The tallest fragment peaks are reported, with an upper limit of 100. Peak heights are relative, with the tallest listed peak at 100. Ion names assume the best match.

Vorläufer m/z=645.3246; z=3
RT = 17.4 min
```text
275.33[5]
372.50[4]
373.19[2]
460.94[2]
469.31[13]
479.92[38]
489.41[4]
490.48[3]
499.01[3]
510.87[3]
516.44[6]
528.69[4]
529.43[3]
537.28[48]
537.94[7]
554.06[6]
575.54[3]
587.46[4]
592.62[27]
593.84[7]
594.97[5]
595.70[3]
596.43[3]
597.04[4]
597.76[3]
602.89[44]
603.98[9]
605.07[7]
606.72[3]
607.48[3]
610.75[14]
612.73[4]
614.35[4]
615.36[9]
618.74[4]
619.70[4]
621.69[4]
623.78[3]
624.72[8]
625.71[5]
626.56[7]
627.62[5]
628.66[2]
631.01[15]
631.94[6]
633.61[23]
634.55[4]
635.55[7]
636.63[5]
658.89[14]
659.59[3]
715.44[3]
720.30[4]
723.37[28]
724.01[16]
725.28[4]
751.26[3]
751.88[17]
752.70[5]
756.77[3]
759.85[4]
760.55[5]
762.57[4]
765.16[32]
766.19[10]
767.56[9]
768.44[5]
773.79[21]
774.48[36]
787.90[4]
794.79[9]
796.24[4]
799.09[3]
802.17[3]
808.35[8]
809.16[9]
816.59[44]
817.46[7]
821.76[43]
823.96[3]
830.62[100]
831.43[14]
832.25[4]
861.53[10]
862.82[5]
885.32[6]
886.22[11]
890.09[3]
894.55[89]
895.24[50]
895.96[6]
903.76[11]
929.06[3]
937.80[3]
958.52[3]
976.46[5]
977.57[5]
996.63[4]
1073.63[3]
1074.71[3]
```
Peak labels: none
Likeliest peptide: unassigned
Observed mass: 1932.952 Da

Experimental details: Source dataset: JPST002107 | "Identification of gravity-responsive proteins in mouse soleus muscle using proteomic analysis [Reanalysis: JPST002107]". The sample derives from Mus musculus. Cleavage enzyme: trypsin. MS/MS on LTQ Orbitrap Elite, fragmentation by CID. Expect fragment mass errors of up to 0.5 m/z.